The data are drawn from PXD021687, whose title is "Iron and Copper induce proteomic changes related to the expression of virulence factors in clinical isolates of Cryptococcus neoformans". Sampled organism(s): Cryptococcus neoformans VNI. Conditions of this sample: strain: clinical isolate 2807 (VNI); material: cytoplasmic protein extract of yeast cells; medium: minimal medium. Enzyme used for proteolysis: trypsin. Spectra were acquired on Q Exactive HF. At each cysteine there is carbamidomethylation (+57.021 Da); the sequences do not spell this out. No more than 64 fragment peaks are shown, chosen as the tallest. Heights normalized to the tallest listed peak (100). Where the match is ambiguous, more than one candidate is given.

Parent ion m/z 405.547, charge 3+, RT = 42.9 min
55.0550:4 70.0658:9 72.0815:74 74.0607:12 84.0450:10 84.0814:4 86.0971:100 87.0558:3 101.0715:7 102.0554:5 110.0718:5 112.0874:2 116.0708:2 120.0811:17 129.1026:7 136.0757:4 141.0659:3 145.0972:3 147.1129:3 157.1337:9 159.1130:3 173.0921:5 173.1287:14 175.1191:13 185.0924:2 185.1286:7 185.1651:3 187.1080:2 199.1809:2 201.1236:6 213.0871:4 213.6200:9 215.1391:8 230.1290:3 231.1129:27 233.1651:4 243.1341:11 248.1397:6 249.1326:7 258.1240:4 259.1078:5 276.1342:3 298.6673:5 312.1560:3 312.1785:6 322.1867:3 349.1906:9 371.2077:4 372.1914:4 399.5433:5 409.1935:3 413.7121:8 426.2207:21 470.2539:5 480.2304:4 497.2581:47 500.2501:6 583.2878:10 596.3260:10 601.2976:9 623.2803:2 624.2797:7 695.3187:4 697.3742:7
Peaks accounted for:
imm. V	72.0815
imm. T	74.0607
imm. E-H2O	84.0450
imm. L/I	86.0971
imm. N	87.0558
a1	101.0715
imm. E	102.0554
imm. H	110.0718
imm. R-NH3	112.0874
imm. F	120.0811
internal TV-CO	173.1287
y1	175.1191
internal TV	201.1236
internal LE-CO	215.1391
internal LE	243.1341
a2	248.1397
y4++	249.1326
b2-H2O	258.1240
b2-NH3	259.1078
b2	276.1342
y5++	298.6673
y2	312.1785
y6++	349.1906
b3-H2O	371.2077
b3-NH3	372.1914
precursor-H2O+++	399.5433
y3-NH3	409.1935
y7++	413.7121
y3	426.2207
y8++	470.2539
y4-NH3	480.2304
y4	497.2581
b4-H2O	500.2501
y5	596.3260
b5-H2O	601.2976
y6	697.3742
Sequences that fit:
#1 QFLETVANHR | very strong
Molecular formula: C53H83N17O16
Monoisotopic mass: 1213.6204 Da
Explained intensity: 76%
Backbone bonds with an ion: 8 of 9
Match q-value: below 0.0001
From protein: Catalase (CNAG_00575, J9VH55)
Location: 674-683